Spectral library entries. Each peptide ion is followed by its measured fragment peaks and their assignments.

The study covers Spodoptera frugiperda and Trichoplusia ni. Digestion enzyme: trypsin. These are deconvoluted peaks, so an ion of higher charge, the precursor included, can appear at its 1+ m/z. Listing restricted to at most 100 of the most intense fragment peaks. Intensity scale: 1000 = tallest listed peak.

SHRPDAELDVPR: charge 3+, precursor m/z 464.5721
[120.081, 22]
[126.418, 12]
[129.102, 25]
[147.078, 10]
[147.113, 21]
[149.045, 18]
[157.108, 16] [y1-H2O]
[159.113, 19]
[166.061, 12]
[167.054, 28]
[167.961, 12]
[169.097, 16]
[169.133, 18] [internal VP-CO]
[175.119, 163] [y1]
[187.107, 22]
[191.103, 23] [b3^2]
[197.104, 26] [a2]
[197.128, 15] [internal VP]
[201.086, 17] [internal AE]
[208.072, 32]
[212.140, 21]
[213.086, 19] [internal PD]
[215.479, 15]
[217.081, 17]
[223.063, 49]
[225.098, 157] [b2]
[229.119, 22] [internal LD]
[244.129, 121]
[255.146, 165] [y2-NH3]
[272.172, 311] [y2]
[288.137, 23] [b5-H2O^2]
[293.629, 17]
[304.178, 17]
[318.666, 31]
[353.225, 22]
[353.667, 58]
[359.029, 288]
[361.026, 933]
[362.203, 32]
[369.186, 21] [internal RPD]
[370.679, 22]
[371.243, 615] [y3]
[372.687, 17]
[378.737, 18]
[381.201, 74] [b3]
[388.180, 23] [b7-H2O^2]
[430.087, 20]
[431.087, 611]
[439.730, 20]
[441.726, 20]
[447.117, 90]
[458.566, 60] [precursor-H2O^3]
[467.724, 55]
[486.268, 766] [y4]
[506.248, 134] [internal HRPD]
[506.253, 18] [y9^2]
[511.237, 94] [b9^2]
[559.345, 86]
[569.269, 29]
[575.302, 22] [y10-H2O^2]
[593.279, 701] [b5]
[599.352, 441] [y5]
[603.352, 17]
[604.348, 58]
[638.841, 19]
[652.845, 55] [y11^2]
[656.340, 79]
[657.331, 304]
[664.318, 451] [b6]
[685.323, 27]
[706.324, 56]
[710.370, 27]
[728.393, 84] [y6]
[740.366, 51]
[741.399, 19]
[758.353, 19]
[765.365, 383] [a7]
[780.358, 20]
[793.359, 1000] [b7]
[797.378, 111]
[799.427, 99] [y7]
[800.444, 22]
[823.476, 31]
[906.440, 66] [b8]
[1011.501, 21] [y9]
[1021.462, 45] [b9]
[1167.613, 340] [y10]
[1286.662, 82] [y11-H2O]
[1304.668, 227] [y11]
[1391.703, 213] [precursor]
Chance of being right: 0.99

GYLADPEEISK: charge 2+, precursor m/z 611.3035
[129.102, 15] [y1-H2O]
[130.087, 16] [y1-NH3]
[136.076, 190] [immonium Y]
[143.118, 20]
[147.113, 45] [y1]
[149.045, 41]
[157.133, 74] [internal LA-CO]
[166.061, 14]
[173.128, 11]
[185.129, 74] [internal LA]
[186.126, 10]
[193.097, 562] [a2]
[193.535, 12]
[194.771, 11]
[199.107, 19] [internal PE-CO]
[220.436, 11]
[221.092, 433] [b2]
[223.156, 14]
[227.103, 56] [internal PE]
[234.123, 17]
[234.145, 98] [y2]
[239.095, 78]
[249.160, 13]
[251.150, 90]
[285.010, 81]
[289.155, 48]
[299.060, 154]
[300.155, 99] [internal LAD]
[334.177, 229] [b3]
[342.128, 15] [internal DPE]
[347.231, 90] [y3]
[351.688, 25] [y6^2]
[355.070, 382]
[356.070, 617]
[356.144, 194] [internal PEE]
[400.982, 31]
[405.214, 17] [b4]
[416.038, 45]
[419.996, 18]
[441.236, 39]
[458.261, 24] [y4-H2O]
[469.227, 99] [internal PEEI]
[471.173, 90] [internal DPEE]
[476.272, 61] [y4]
[490.053, 14]
[542.212, 89]
[554.777, 52]
[556.263, 52] [internal PEEIS]
[584.254, 23]
[602.304, 19] [precursor-H2O^2]
[605.310, 16] [y5]
[655.293, 98]
[702.368, 1000] [y6]
[731.347, 39]
[742.338, 16]
[768.377, 47]
[817.395, 444] [y7]
[870.406, 15]
[888.431, 686] [y8]
[900.442, 24]
[971.484, 110]
[1001.515, 302] [y9]
[1123.597, 14]
[1520.765, 41]
[1619.830, 67]
Chance of being right: 0.99

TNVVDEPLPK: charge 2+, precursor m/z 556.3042
[120.081, 11]
[129.066, 77]
[129.102, 43] [y1-H2O]
[130.065, 13]
[130.086, 21] [y1-NH3]
[147.113, 62] [y1]
[159.092, 27]
[171.077, 64]
[171.150, 42]
[172.071, 48]
[175.119, 12]
[178.211, 31]
[181.060, 40]
[183.149, 35] [internal PL-CO]
[186.124, 53] [internal NV-CO]
[187.109, 10] [internal VD-CO]
[188.103, 71] [a2]
[198.088, 47] [b2-H2O]
[199.072, 63] [b2-NH3]
[199.181, 40]
[211.145, 25] [internal PL]
[213.087, 38]
[214.119, 22] [internal NV]
[215.103, 13] [internal VD]
[216.098, 952] [b2]
[223.155, 35]
[226.156, 44] [y2-H2O]
[227.103, 23] [internal EP]
[227.176, 32]
[244.166, 473] [y2]
[245.077, 30] [internal DE]
[251.150, 79]
[270.145, 160]
[287.172, 25] [a3]
[297.120, 20]
[297.154, 14] [b3-H2O]
[298.140, 37] [b3-NH3]
[304.178, 25]
[315.166, 278] [b3]
[322.188, 25]
[342.130, 97] [internal DEP]
[344.146, 13] [internal VDE]
[351.203, 31]
[369.214, 224]
[372.226, 30]
[373.209, 142]
[397.210, 23] [b4-NH3]
[436.232, 48]
[441.198, 34] [internal VDEP]
[443.215, 28] [internal VVDE]
[454.303, 323] [y4]
[455.213, 25] [internal DEPL]
[474.255, 49]
[501.228, 39]
[501.736, 28]
[504.264, 21]
[505.265, 36]
[519.270, 68]
[526.285, 32]
[528.204, 13]
[537.278, 69]
[540.267, 26]
[554.285, 49]
[565.336, 105] [y5-H2O]
[583.346, 181] [y5]
[611.247, 13]
[619.294, 13]
[629.260, 11]
[648.311, 12]
[653.351, 13]
[660.330, 22]
[666.329, 41]
[698.373, 716] [y6]
[713.301, 13]
[714.299, 27]
[748.360, 17]
[756.342, 12]
[770.338, 27]
[784.338, 28]
[785.330, 51]
[789.374, 42]
[797.442, 1000] [y7]
[883.399, 24]
[884.393, 90]
[896.510, 582] [y8]
[904.406, 71]
[906.507, 10]
[1001.457, 129]
[1010.557, 33] [y9]
[1021.519, 21]
Chance of being right: 0.99

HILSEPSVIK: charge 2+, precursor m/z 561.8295
[129.103, 51] [y1-H2O]
[130.087, 51] [y1-NH3]
[138.066, 37]
[147.113, 125] [y1]
[167.082, 11]
[178.134, 45]
[199.180, 11]
[206.129, 18]
[223.156, 693] [a2]
[242.186, 18] [y2-H2O]
[251.150, 452] [b2]
[260.197, 134] [y2]
[266.151, 29] [internal PSV-H2O]
[284.160, 43] [internal PSV]
[346.223, 140] [b3-H2O]
[359.264, 21] [y3]
[364.234, 74] [b3]
[369.251, 18]
[397.245, 43] [internal PSVI]
[423.230, 13] [b8-H2O^2]
[433.257, 12] [b4-H2O]
[451.267, 24] [b4]
[464.215, 18]
[482.224, 22]
[496.239, 11]
[500.237, 12]
[514.256, 11]
[525.339, 10] [y5-H2O]
[543.351, 282] [y5]
[552.316, 13] [a5]
[577.292, 19]
[580.310, 172] [b5]
[585.325, 16]
[595.308, 69]
[613.319, 69]
[654.384, 17] [y6-H2O]
[672.391, 35] [y6]
[708.395, 29]
[726.404, 35]
[746.384, 157] [b7-H2O]
[750.378, 11]
[759.427, 203] [y7]
[764.396, 134] [b7]
[817.456, 10]
[835.469, 48] [a8]
[845.453, 102] [b8-H2O]
[854.500, 38] [y8-H2O]
[863.463, 187] [b8]
[872.510, 1000] [y8]
[976.543, 60] [b9]
[985.594, 321] [y9]
[1104.642, 27]
[1122.654, 586] [precursor]
[1475.766, 12]
Chance of being right: 0.99

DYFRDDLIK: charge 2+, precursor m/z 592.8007
[120.081, 14] [immonium F]
[129.103, 116] [y1-H2O]
[130.087, 176] [y1-NH3]
[136.075, 16] [immonium Y]
[147.113, 323] [y1]
[167.055, 12]
[199.180, 19]
[239.095, 55]
[251.103, 117] [a2]
[260.197, 99] [y2]
[279.098, 26] [b2]
[285.010, 73]
[299.063, 56]
[355.070, 305]
[373.079, 12]
[373.282, 54] [y3]
[406.664, 27] [b6^2]
[415.040, 17]
[418.995, 12]
[488.307, 25] [y4]
[534.230, 30] [internal FRDD]
[582.271, 27] [b4]
[600.285, 13]
[697.294, 134] [b5]
[725.362, 19]
[740.341, 16]
[742.408, 13] [y6-NH3]
[774.897, 17]
[795.294, 24] [b6-NH3]
[810.375, 65]
[812.322, 872] [b6]
[889.478, 22] [y7-NH3]
[895.465, 29]
[897.409, 95] [a7]
[906.510, 44] [y7]
[908.385, 21] [b7-NH3]
[923.467, 32]
[924.440, 23]
[925.407, 972] [b7]
[974.491, 26]
[1010.496, 272] [a8]
[1038.491, 469] [b8]
[1055.519, 21]
[1056.507, 23]
[1069.570, 140] [y8]
[1071.547, 36]
[1167.572, 43]
[1184.596, 1000] [precursor]
Chance of being right: 0.99

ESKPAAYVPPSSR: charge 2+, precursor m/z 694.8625
[129.102, 322]
[169.097, 20] [internal PA]
[216.134, 61] [internal SK]
[220.623, 11]
[240.133, 24] [internal PAA]
[309.155, 48]
[327.167, 38] [b3-H2O]
[345.175, 20] [b3]
[398.205, 14]
[403.197, 54] [internal PAAY]
[446.233, 15] [y4]
[502.265, 35] [internal PAAYV]
[522.778, 39] [y10^2]
[526.264, 44] [y5-NH3]
[543.289, 404] [y5]
[630.299, 15]
[642.356, 71] [y6]
[685.862, 48] [precursor-H2O^2]
[686.357, 52] [precursor-NH3^2]
[805.424, 176] [y7]
[876.454, 127] [y8]
[947.491, 168] [y9]
[1044.548, 1000] [y10]
[1172.642, 64] [y11]
[1303.419, 13]
Chance of being right: 0.99